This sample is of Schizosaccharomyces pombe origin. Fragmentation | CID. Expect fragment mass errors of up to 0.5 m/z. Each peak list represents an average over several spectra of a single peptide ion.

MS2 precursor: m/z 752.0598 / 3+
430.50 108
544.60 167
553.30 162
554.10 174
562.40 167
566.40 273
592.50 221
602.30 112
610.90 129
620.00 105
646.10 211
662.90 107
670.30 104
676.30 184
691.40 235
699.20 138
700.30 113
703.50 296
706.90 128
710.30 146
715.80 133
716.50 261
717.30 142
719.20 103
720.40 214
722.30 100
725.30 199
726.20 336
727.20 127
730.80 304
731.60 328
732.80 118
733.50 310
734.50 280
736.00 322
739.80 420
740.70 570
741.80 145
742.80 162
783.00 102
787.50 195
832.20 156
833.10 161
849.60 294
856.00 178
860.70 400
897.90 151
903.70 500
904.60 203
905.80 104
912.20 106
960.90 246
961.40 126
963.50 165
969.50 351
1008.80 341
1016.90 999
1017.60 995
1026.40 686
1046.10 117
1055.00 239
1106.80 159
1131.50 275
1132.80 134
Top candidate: IGNGHLPTLIDC[+57.0215]NTGFNLLGK, 0.99
Mods: carbamidomethylation on C12
Elemental formula: C99H160N28O30S
Theoretical neutral mass: 2253.1576 Da
Explained intensity: 35%
Bond coverage: 12 of 20
Source protein: U3 small nucleolar RNA-associated protein 22 (utp22, O94676)
Position in protein: 391-411
Species: Schizosaccharomyces pombe
Order not fixed by the main ion series: I1-L6, P7-L9, T14-G15
Fragment annotation: 1016.90 b10, 1026.40 b19²⁺, 903.70 b9, 969.50 b18²⁺, 703.50 b13²⁺, 849.60 y8, 566.40 b11²⁺, 1055.00 b20²⁺, 691.40 y6, 592.50 b6, 904.60 b9 M+1, 856.00 b16²⁺, 544.60 y5, 562.40 y10²⁺, 963.50 y9, 832.20 y15²⁺, 430.50 y4, 620.00 y11²⁺